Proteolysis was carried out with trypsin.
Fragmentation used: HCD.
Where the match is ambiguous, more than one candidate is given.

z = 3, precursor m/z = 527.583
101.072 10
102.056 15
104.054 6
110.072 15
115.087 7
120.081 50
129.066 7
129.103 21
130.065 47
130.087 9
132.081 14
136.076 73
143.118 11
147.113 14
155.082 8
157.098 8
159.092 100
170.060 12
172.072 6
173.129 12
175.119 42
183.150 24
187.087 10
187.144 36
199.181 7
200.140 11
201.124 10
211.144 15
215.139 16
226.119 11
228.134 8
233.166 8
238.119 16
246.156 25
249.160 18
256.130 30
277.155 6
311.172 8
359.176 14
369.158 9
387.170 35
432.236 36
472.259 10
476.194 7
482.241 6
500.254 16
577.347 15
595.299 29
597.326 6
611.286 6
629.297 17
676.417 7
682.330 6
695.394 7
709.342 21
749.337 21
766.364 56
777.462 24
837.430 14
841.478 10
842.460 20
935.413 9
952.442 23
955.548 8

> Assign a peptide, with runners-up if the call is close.
#1 PGTMIEWGNYWAR | 99%

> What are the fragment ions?
102.056 = E immonium, 104.054 = M immonium, 136.076 = Y immonium, 155.082 = b2, 159.092 = W immonium, 172.072 = int. GN, 175.119 = y1, 228.134 = a3, 238.119 = b3-H2O, 246.156 = y2, 256.130 = b3, 359.176 = a4, 369.158 = b4-H2O, 387.170 = b4, 432.236 = y3, 472.259 = a5, 482.241 = b5-H2O, 500.254 = b5, 595.299 = y4, 611.286 = b6-H2O, 629.297 = b6, 709.342 = y5, 749.337 = y6-NH3, 766.364 = y6, 935.413 = y7-NH3, 952.442 = y7

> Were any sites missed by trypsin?
Zero missed sites.